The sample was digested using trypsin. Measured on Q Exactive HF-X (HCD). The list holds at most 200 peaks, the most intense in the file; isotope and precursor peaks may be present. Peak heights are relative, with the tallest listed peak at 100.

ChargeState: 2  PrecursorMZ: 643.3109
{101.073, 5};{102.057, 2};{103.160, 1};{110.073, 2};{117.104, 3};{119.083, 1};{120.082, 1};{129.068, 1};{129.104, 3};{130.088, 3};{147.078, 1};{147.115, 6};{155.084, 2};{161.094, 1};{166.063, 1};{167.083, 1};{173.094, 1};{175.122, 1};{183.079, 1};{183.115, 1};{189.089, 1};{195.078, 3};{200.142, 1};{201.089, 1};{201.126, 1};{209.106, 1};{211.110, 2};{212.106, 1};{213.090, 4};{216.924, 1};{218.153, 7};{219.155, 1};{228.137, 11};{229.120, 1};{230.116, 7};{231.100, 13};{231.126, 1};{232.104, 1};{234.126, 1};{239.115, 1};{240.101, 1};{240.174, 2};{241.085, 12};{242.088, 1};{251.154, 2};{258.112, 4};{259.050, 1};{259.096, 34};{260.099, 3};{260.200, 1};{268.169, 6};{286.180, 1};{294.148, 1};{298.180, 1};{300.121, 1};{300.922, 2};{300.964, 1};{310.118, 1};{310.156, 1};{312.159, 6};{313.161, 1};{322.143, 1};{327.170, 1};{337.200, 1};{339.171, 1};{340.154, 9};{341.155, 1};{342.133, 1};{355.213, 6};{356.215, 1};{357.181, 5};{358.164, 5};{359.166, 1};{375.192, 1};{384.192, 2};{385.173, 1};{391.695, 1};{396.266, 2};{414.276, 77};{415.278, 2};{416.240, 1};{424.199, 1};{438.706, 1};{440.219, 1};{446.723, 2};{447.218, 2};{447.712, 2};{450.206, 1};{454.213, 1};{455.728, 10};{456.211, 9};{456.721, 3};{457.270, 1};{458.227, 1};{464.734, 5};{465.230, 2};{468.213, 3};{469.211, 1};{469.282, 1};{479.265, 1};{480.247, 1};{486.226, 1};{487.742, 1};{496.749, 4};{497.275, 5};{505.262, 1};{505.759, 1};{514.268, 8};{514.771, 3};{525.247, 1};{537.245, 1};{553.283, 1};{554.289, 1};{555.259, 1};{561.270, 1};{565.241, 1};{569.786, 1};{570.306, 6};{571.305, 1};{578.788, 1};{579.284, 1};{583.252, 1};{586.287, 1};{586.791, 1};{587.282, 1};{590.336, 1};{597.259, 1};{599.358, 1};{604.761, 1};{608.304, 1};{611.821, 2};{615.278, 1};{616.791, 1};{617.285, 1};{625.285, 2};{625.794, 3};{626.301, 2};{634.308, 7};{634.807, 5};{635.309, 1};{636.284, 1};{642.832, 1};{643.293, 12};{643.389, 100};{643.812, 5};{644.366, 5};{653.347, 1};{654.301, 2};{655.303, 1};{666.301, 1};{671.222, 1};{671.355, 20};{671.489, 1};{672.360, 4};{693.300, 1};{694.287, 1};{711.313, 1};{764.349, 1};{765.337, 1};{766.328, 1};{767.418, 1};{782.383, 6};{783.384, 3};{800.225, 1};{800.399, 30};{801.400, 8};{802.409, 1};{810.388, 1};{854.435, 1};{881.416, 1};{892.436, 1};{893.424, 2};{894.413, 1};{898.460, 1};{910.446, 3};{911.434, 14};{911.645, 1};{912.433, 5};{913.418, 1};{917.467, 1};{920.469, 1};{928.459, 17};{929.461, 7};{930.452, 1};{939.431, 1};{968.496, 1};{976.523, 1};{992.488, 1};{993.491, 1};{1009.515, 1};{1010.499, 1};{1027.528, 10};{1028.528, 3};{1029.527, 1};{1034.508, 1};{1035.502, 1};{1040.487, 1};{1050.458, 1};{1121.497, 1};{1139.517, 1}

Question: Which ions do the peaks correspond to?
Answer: {"147.115": "y1", "218.153": "y2", "355.213": "y3", "570.306": "y5", "671.355": "y6", "800.399": "y7", "928.459": "y8", "464.734": "y8²⁺", "1027.528": "y9", "514.268": "y9²⁺", "578.788": "y10²⁺", "259.096": "b2", "358.164": "b3", "486.226": "b4", "1139.517": "b10", "129.104": "y1-H2O", "130.088": "y1-NH3", "200.142": "y2-H2O", "201.126": "y2-NH3", "337.200": "y3-H2O", "553.283": "y5-NH3", "653.347": "y6-H2O", "782.383": "y7-H2O", "391.695": "y7-H2O²⁺", "910.446": "y8-H2O", "911.434": "y8-NH3", "455.728": "y8-H2O²⁺", "1009.515": "y9-H2O", "1010.499": "y9-NH3", "505.262": "y9-H2O²⁺", "569.786": "y10-H2O²⁺", "241.085": "b2-H2O", "340.154": "b3-H2O", "468.213": "b4-H2O", "597.259": "b5-H2O", "1050.458": "b9-H2O", "1121.497": "b10-H2O", "102.057": "a1", "231.100": "a2", "458.227": "a4", "634.308": "prec-H2O²⁺", "209.106": "internal HA", "211.110": "internal EV-H2O", "228.137": "internal VQ", "229.120": "internal EV", "230.116": "internal QE-CO", "239.115": "internal TH", "240.101": "internal QE-H2O", "258.112": "internal QE", "310.156": "internal THA", "339.171": "internal EVQ-H2O", "357.181": "internal EVQ", "424.199": "internal NTHA", "454.213": "internal TNTH", "101.073": "Imm-Q", "110.073": "Imm-H", "219.155": "y2 M+1", "232.104": "a2 M+1", "242.088": "b2-H2O M+1", "260.099": "b2 M+1", "341.155": "b3-H2O M+1", "356.215": "y3 M+1", "359.166": "b3 M+1", "505.759": "y9-H2O²⁺ M+1", "514.771": "y9²⁺ M+1", "554.289": "y5-NH3 M+1", "571.305": "y5 M+1", "634.807": "prec-H2O²⁺ M+1", "635.309": "prec-H2O²⁺ M+2", "672.360": "y6 M+1", "783.384": "y7-H2O M+1", "801.400": "y7 M+1", "802.409": "y7 M+2", "912.433": "y8-NH3 M+1", "929.461": "y8 M+1", "1028.528": "y9 M+1", "1029.527": "y9 M+2"}

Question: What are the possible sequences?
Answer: EEVQETNTHAK, probability 99%

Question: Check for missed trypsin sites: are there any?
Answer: Missed sites: 0.

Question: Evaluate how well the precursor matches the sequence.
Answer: Calculated m/z 643.3046 implies an error of +9.8 ppm.